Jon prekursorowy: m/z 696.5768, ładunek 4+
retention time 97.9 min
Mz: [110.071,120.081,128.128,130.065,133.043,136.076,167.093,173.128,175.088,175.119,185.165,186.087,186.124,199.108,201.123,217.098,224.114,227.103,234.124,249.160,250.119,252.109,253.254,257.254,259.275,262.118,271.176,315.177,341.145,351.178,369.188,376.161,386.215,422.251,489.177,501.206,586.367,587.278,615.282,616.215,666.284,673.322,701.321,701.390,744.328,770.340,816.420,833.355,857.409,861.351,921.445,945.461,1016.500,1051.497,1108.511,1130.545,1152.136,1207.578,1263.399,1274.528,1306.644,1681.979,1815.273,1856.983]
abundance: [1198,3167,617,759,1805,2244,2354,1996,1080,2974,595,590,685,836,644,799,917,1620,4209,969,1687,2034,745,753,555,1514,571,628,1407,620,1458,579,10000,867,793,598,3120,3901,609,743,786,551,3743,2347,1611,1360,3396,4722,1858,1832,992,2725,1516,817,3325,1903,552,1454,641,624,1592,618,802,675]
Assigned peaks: 175.119 [y1 +R]; 386.215 [y3 +PN]; 615.282 [y5 +ND]; 744.328 [y6 +E]; 857.409 [y7 +I]; 1051.497 [y8 +H[+57.0215]]; 1108.511 [y9 +G]; 1207.578 [y10 +V]; 1306.644 [y11 +V]; 201.123 [b2 +SI]; 587.278 [b5 +RDD]; 701.321 [b6 +N]; 861.351 [b7 +C[+57.0215]]; 369.188 [y3-NH3]; 173.128 [a2]; 673.322 [a6]; 833.355 [a7]; 341.145 [int. PEN]; 351.178 [int. VGH[+57.0215]]; 501.206 [int. RDDN]; 110.071 [imm H]; 133.043 [imm C(cam)]; 136.076 [imm Y]
Leading candidate: SIRDDNC[+57.0215]PENYIVVGH[+57.0215]IENDPNR
Conf.: 0.90
Mods: carbamidomethylation on C7 and carbamidomethylation on H16; Molecular formula: C115H179N37O42S; Calculated mass: 2782.2729 Da; Intensity explained: 49%; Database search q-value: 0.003; Protein match: Coactosin-like protein (MGAL_10B065648, A0A8B6FSW2); Protein positions: 19-41; Residues the ladder does not order: S1-I2, R3-D5, P8-I12, N19-D20, P21-N22

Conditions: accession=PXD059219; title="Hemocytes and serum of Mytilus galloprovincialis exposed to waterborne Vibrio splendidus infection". The sample was obtained from Mytilus galloprovincialis. The sample: run type: fraction series; material: hemocytes; tmt mix: 5 control and 5 Vibrio splendidus infected pools; fraction: high pH fraction 1. For digestion, trypsin was used. Spectrometer: LTQ Orbitrap Elite.